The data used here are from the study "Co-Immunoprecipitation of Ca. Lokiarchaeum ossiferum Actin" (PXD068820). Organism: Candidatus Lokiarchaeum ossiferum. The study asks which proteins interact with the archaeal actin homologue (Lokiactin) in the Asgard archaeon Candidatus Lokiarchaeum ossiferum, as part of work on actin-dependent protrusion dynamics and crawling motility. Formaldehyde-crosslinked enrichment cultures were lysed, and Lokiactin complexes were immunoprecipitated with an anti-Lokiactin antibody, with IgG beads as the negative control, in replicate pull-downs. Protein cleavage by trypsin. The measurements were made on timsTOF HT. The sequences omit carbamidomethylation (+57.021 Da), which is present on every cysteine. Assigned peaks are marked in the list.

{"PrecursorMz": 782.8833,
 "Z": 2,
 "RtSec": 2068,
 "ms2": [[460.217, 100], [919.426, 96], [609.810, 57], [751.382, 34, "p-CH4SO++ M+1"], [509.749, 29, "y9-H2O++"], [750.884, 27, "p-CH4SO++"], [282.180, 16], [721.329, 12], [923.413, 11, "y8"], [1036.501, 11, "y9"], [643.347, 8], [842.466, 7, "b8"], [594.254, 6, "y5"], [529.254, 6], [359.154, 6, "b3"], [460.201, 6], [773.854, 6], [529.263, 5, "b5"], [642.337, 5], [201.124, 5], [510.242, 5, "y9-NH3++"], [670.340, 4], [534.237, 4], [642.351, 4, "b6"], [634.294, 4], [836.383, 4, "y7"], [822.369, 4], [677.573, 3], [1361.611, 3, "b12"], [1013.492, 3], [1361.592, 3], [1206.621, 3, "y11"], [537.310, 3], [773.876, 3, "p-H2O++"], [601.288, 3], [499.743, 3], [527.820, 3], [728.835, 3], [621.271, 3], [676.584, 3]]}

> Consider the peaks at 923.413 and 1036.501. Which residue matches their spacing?
The difference is 113.088, which corresponds to leucine or isoleucine (L/I), residue mass 113.084.

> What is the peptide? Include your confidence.
KDDGILSLEQM[Oxidation]DGK, probability 99%

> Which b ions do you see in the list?
b3, b5, b6, b8 and b12.